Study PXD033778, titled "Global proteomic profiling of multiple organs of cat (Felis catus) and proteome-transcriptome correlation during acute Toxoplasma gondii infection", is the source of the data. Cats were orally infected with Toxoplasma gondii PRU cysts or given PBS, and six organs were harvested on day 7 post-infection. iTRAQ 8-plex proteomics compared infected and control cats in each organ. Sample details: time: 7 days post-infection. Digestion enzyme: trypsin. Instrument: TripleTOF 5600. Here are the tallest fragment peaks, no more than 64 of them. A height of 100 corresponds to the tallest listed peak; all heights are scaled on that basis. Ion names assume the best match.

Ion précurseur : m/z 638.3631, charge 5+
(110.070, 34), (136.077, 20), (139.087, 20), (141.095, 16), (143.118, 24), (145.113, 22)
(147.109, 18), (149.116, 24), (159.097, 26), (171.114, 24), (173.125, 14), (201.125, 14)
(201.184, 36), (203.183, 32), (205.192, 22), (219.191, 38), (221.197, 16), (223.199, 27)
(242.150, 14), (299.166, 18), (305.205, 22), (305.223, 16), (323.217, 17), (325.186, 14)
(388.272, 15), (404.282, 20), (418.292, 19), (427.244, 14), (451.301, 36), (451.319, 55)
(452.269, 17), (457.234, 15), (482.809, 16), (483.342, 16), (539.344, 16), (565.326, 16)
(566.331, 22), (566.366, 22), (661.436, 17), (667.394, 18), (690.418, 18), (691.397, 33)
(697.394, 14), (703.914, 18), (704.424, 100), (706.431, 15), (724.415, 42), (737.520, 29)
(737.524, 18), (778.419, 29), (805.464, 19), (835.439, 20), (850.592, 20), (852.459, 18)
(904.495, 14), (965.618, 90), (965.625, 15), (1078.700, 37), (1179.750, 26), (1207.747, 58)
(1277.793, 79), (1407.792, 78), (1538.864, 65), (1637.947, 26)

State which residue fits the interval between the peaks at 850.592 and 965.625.
Subtraction gives 115.033, which matches the residue mass of aspartate (D) (115.027).

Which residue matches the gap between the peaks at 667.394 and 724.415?
A difference of 57.021 is observed; it matches glycine (G), residue mass 57.021.

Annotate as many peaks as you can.
b7++ = 704.424 | b8 = 1538.864 | b5 = 1207.747 | y1 = 451.319 | y4 = 724.415 | b4 = 1078.700 | b1 = 737.520 | b9 = 1637.947 | a5 = 1179.750 | y5-NH3 = 835.439 | b2 = 850.592 | y3 = 667.394 | y5 = 852.459 | b3 = 965.625 | b11-H2O++ = 904.495 | int(AGI) = 242.150

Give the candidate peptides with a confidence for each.
#1 (+304.21)-K(+304.21)IDLEAEMVSTVAGIGIQGTDK(+304.21), 99%

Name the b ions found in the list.
b1, b2, b3, b4, b5, b7, b8 and b9.

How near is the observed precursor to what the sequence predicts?
Against the calculated m/z of 638.3660, the error is -4.6 ppm.

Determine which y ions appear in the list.
y1, y3, y4 and y5.